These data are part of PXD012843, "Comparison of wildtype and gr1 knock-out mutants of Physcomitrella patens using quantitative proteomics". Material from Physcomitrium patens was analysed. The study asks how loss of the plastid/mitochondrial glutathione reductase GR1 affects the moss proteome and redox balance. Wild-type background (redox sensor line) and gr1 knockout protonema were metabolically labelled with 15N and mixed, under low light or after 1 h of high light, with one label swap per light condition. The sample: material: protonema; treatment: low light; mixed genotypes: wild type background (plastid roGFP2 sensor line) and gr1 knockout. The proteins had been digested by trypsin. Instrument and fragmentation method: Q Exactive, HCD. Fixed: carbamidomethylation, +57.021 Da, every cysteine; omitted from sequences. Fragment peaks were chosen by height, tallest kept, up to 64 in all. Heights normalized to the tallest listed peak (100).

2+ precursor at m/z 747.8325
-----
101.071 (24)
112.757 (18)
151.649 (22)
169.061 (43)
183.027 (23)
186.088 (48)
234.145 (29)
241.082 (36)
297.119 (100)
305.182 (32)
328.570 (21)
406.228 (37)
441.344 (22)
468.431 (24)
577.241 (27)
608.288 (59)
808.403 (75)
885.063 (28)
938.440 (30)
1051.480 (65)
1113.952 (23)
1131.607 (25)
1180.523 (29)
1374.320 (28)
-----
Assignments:
y2 +SK: 234.145
y3 +A: 305.182
y4 +T: 406.228
y6 +SD: 608.288
y8 +SL: 808.403
y10 +NE: 1051.480
y11 +E: 1180.523
b2-H2O: 169.061
b3-H2O: 297.119
int GQ: 186.088
imm(Q): 101.071
Peptide: EGQENESLSDTASK
Confidence: 99%
Other candidates: none in contention
PTMs: none
Molecular formula: C58H95N17O29
Monoisotopic mass: 1493.6482 Da
Precursor error: +1.5 ppm
Organism: Physcomitrium patens
Observed mass: 1493.650 Da
Order not shown by the fragments: E1-Q3, N5-E6, S7-L8, S9-D10, S13-K14